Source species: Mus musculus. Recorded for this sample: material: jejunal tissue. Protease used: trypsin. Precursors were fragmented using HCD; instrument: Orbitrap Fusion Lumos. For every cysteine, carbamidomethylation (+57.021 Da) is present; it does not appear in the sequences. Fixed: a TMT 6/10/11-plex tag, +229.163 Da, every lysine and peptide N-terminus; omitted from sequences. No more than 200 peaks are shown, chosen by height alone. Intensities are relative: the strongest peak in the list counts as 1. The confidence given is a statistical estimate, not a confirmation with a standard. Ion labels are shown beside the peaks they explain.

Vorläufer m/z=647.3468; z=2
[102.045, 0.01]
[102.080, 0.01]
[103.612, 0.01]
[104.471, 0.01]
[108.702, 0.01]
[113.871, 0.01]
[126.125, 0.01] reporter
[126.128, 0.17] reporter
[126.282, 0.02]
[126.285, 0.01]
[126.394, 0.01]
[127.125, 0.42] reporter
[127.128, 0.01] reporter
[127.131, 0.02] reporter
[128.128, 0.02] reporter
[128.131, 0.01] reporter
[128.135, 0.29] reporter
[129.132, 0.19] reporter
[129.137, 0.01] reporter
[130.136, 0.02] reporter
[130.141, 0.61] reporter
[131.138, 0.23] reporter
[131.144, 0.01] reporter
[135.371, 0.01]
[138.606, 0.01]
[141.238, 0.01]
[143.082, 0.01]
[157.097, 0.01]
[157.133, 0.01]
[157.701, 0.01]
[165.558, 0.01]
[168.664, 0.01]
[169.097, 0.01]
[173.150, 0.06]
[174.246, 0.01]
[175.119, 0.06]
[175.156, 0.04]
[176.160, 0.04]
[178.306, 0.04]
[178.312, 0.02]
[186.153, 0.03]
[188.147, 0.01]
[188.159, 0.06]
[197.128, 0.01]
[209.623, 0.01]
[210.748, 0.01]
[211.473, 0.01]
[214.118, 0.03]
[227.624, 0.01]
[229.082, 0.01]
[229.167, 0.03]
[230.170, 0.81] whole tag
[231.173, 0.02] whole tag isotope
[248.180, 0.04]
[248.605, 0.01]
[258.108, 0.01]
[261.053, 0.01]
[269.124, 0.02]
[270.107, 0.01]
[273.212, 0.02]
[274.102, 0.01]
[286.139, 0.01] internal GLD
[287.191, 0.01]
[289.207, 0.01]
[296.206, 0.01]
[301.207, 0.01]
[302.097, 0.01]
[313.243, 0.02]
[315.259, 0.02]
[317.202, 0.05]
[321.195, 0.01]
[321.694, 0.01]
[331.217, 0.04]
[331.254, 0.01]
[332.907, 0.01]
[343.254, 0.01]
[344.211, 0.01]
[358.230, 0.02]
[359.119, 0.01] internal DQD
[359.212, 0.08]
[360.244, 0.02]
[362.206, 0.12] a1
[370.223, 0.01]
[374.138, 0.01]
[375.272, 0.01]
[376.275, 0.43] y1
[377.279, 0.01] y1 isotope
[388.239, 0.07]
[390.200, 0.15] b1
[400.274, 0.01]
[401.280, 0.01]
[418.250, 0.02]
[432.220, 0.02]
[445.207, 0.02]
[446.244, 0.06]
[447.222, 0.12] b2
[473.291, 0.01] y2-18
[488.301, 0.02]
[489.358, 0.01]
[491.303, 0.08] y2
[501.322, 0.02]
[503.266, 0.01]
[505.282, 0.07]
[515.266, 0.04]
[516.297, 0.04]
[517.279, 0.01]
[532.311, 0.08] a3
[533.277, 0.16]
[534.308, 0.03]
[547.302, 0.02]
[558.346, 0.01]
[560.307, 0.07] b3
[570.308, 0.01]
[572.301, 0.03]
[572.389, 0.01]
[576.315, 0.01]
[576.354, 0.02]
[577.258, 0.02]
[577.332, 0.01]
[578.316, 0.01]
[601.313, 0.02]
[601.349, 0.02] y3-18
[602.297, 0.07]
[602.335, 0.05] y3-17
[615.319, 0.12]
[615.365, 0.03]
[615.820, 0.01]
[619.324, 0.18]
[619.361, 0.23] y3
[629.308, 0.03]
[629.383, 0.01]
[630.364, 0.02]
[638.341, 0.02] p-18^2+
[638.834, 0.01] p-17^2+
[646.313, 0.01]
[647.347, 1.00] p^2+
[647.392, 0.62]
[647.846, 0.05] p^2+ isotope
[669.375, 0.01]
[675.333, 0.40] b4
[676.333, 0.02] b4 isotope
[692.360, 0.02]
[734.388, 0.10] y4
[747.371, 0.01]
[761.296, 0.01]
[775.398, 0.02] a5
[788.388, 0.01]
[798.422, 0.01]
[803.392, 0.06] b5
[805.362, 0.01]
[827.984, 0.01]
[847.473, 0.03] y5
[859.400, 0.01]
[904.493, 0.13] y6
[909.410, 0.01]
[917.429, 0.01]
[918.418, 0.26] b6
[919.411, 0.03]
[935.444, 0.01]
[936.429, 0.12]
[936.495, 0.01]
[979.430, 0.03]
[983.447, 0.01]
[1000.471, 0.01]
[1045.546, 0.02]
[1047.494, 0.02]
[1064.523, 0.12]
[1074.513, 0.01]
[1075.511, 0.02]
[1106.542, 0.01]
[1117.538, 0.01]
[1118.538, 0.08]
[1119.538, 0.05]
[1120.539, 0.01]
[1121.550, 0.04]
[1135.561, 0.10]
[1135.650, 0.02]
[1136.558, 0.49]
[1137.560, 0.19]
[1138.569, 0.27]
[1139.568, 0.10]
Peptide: CGLDQDK 99%
Mods: only the fixed ones
Molecular formula: C48[13C]8H94N12[15N]2O18S
Calculated mass: 1292.6800 Da
Precursor error: -0.8 ppm
Cleavages seen: 6 of 6
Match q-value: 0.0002
Protein's organism: Mus musculus
Observed mass: 1292.679 Da
Termini: one end was not made by the enzyme
Order taken from the database: none